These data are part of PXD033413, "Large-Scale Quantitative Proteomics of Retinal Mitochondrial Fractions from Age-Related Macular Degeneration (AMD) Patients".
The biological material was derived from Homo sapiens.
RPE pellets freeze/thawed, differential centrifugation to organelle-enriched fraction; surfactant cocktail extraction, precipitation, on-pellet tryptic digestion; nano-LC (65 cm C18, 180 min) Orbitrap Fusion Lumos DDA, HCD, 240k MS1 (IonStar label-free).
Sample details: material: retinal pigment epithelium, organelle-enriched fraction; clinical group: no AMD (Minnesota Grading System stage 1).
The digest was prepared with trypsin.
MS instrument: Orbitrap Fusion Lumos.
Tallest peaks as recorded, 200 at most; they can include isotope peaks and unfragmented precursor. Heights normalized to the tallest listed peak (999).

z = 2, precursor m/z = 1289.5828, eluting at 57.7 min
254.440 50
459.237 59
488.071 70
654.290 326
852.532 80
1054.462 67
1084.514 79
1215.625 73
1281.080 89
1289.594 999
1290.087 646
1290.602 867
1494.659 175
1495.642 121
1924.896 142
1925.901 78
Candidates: {"FIIGAHGC[Carbamidomethyl]EVPVEDREDPYSC[Carbamidomethyl]K": 0.60}
Peaks accounted for: 654.29: y5; 1054.46: y8; 1084.51: b10; 1281.08: p-NH3++; 1289.59: p++; 1290.09: p++ isotope; 1494.66: y12; 1924.90: b17; 1925.90: b17 isotope